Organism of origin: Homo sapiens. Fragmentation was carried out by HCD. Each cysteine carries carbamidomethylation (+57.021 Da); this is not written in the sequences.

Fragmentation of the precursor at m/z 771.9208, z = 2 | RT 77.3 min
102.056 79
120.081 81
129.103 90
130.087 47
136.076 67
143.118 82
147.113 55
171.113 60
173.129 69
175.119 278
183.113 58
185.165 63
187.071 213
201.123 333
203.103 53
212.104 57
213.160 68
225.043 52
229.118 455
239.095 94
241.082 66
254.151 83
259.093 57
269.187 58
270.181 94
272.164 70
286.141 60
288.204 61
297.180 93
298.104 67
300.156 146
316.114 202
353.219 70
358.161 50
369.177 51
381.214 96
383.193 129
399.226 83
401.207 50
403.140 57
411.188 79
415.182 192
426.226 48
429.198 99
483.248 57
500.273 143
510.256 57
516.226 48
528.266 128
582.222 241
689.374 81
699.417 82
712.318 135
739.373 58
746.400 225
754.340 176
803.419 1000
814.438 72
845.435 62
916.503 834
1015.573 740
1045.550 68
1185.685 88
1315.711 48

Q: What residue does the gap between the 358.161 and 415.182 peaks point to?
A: Difference 57.021, in line with glycine (G) (residue mass 57.021).

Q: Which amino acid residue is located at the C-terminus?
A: Residue: arginine (R).

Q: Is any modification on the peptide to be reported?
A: No.

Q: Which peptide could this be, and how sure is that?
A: VEEGIVLGGGCALLR
Probability: 0.99

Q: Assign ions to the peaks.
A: 175.119 y1, 288.204 y2, 689.374 y6, 746.400 y7, 803.419 y8, 916.503 y9, 1015.573 y10, 1185.685 y12, 229.118 b2, 358.161 b3, 415.182 b4, 528.266 b5, 510.256 b5-H2O, 201.123 a2, 500.273 a5, 143.118 int GI-CO, 171.113 int GI, 185.165 int IV-CO, 187.071 int EG, 213.160 int IV, 241.082 int EE-H2O, 259.093 int EE, 270.181 int GIV, 298.104 int EEG-H2O, 300.156 int EGI, 316.114 int EEG, 399.226 int EGIV, 429.198 int EEGI, 102.056 imm(E)

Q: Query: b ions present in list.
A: b2, b3, b4 and b5.

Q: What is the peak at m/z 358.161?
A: The annotation at m/z 358.161 is b3, which stands for the first 3 residues (VEE), charge 1+.

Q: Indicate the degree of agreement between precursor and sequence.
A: A theoretical m/z of 771.9191 puts the error at +2.3 ppm.